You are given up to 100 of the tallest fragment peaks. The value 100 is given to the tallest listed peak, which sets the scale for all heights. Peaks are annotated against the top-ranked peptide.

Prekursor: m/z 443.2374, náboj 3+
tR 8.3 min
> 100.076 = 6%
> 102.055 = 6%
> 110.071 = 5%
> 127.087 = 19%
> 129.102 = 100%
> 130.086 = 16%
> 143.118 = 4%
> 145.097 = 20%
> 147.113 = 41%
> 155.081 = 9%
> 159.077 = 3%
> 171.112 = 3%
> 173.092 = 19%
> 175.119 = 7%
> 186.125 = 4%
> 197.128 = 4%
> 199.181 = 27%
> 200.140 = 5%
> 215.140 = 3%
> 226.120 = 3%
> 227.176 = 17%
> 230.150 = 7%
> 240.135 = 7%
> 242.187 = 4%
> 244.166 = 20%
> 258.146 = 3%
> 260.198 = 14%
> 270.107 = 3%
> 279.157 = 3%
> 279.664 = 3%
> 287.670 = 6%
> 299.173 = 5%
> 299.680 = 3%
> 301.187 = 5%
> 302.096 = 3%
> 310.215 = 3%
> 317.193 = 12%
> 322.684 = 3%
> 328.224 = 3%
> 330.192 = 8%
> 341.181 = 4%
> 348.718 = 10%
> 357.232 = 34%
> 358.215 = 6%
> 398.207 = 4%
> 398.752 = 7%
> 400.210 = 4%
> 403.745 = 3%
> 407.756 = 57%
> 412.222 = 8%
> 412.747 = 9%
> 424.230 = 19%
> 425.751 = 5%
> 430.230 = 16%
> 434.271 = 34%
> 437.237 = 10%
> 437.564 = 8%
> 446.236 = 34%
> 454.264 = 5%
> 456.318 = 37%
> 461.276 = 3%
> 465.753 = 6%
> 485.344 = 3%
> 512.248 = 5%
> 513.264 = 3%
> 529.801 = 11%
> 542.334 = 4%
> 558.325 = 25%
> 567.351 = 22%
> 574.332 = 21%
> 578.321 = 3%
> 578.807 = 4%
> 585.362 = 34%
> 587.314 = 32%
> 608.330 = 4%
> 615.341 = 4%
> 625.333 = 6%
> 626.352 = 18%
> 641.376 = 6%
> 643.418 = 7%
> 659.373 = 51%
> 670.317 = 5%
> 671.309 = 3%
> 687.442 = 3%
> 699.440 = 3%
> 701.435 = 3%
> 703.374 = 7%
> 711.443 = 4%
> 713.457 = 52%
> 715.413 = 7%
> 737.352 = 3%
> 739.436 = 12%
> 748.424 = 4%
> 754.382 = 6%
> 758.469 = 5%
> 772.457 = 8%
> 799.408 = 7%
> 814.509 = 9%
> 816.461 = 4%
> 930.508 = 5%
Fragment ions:
- 175.119: y1 +R
- 317.193: y3 +AA
- 446.236: y4 +E
- 574.332: y5 +K
- 287.670: y5++
- 703.374: y6 +E
- 816.461: y7 +L
- 930.508: y8 +N
- 465.753: y8++
- 529.801: y9++ +K
- 587.314: y10++ +D
- 424.230: y11+++ +P
- 155.081: b2 +GP
- 270.107: b3 +D
- 398.207: b4 +K
- 512.248: b5 +N
- 625.333: b6 +L
- 754.382: b7 +E
- 279.157: y5-NH3++
- 578.807: y10-NH3++
- 737.352: b7-NH3
- 127.087: a2
- 437.237: prec-H2O+++
- 437.564: prec-NH3+++
- 102.055: immonium E
Peptide candidates: {"GPDKNLEKEAAR": "confident, 99%"}
Formula: C55H94N18O20 | Measured neutral mass: 1326.690 Da | Residues the ladder does not order: none
Likely co-fragmented peptide: ATKEPVIK (2+, m/z 443.27): y1 147.113, b2 173.092, y2 260.198, b3 301.187, b4 430.230, y4 456.318, y5 585.362, b6 626.352, y6 713.457, b7 739.436, y7 814.509

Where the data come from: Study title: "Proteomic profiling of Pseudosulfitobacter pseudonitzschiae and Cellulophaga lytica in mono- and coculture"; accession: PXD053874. Organisms in this study: Cellulophaga lytica and Pseudosulfitobacter pseudonitzschiae. Sample details: material: cells from agar colonies; medium: RMAR agar (1.2% agar). Enzymatic digestion was performed using trypsin. Recorded with HCD fragmentation (instrument: Orbitrap Exploris 480).